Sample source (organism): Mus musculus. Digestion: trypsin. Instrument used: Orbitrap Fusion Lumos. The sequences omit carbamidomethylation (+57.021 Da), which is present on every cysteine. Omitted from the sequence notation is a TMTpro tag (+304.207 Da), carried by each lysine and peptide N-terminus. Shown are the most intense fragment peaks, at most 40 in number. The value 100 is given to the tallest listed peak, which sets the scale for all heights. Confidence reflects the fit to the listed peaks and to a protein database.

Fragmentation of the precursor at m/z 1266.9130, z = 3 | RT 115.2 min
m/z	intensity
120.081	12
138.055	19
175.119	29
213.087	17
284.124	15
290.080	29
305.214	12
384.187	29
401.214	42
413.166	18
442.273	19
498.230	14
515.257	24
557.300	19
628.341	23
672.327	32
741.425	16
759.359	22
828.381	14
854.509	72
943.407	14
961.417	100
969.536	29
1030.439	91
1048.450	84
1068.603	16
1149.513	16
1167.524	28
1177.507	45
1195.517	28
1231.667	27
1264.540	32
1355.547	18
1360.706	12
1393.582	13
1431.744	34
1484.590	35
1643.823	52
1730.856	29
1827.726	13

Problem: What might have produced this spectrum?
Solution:
* HDDSSDSFCEIDDIQSPDAEYVDLLLNPER - 0.99

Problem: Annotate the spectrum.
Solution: 961.417 (b6), 1030.439 (b7-H2O), 1048.450 (b7), 854.509 (y7), 1643.823 (y14), 1177.507 (b8-H2O), 401.214 (y3), 1484.590 (b10), 1431.744 (y12), 672.327 (b3), 969.536 (y8), 175.119 (y1), 290.080 (internal-CE), 384.187 (y3-NH3), 1730.856 (y15), 1167.524 (a8), 1195.517 (b8), 1231.667 (y10), 515.257 (y4), 628.341 (y5), 759.359 (b4), 557.300 (b2), 442.273 (b1), 1355.547 (b9), 413.166 (internal-PDAE), 213.087 (internal-PD), 741.425 (y6), 1068.603 (y9), 284.124 (internal-PDA), 943.407 (b6-H2O), 828.381 (b5-H2O), 498.230 (y4-NH3), 1827.726 (b13), 305.214 (tag ion), 1360.706 (y11), 120.081 (imm F)